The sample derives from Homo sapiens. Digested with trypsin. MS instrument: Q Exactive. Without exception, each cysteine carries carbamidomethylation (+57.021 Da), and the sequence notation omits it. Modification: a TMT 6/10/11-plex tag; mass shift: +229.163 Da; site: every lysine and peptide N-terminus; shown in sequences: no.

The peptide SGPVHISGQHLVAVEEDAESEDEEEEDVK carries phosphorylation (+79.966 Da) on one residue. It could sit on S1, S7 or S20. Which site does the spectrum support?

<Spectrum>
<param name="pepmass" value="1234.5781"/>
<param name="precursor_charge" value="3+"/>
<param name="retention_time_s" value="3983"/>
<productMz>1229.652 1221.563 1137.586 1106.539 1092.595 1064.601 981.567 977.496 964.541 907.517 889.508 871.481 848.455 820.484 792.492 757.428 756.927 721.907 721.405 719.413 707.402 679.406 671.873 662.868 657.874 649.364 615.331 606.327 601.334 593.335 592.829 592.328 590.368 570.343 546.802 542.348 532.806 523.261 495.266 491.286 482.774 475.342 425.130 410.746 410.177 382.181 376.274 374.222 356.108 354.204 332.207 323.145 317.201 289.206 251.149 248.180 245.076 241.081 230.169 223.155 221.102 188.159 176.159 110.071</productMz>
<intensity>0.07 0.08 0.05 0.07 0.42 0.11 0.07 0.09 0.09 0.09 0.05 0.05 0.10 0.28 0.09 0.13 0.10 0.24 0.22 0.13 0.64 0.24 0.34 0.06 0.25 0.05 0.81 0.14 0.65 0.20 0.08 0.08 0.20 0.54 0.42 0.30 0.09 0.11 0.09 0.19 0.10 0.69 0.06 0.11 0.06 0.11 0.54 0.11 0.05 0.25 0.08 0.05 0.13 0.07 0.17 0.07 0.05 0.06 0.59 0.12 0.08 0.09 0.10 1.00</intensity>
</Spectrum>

Modification site S20, peptide SGPVHISGQHLVAVEEDAES(ph)EDEEEEDVK. Checked against b(9)++ at 546.802, b(10)++ at 615.331 and b(9) at 1092.595: S20 fits, no fit for S7. b(4) at 570.343, b(10)++ at 615.331 and b(5) at 707.402 will fit S20 but will not fit S1.

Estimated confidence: confident, 99%
Interpreted peaks: 110.071 imm H | 223.155 internal HI-CO | 230.169 whole tag | 245.076 internal ED | 251.149 internal HI | 289.206 a(1) | 317.201 b(1) | 323.145 internal GQH | 354.204 b(5)++ | 374.222 b(2) | 376.274 y(1) | 410.177 internal SGQH | 410.746 b(6)++ | 475.342 y(2) | 482.774 b(8)++ | 542.348 a(4) | 546.802 b(9)++ | 570.343 b(4) | 590.368 y(3) | 606.327 b(10)-H2O++ | 615.331 b(10)++ | 662.868 b(11)-H2O++ | 671.873 b(11)++ | 679.406 a(5) | 707.402 b(5) | 719.413 y(4) | 721.405 b(12)++ | 721.907 b(12)++ 13C | 756.927 b(13)++ | 757.428 b(13)++ 13C | 792.492 a(6) | 820.484 b(6) | 848.455 y(5) | 889.508 b(7)-H2O | 907.517 b(7) | 964.541 b(8) | 977.496 y(6) | 1064.601 a(9) | 1092.595 b(9) | 1106.539 y(7) | 1221.563 y(8) | 1229.652 b(10)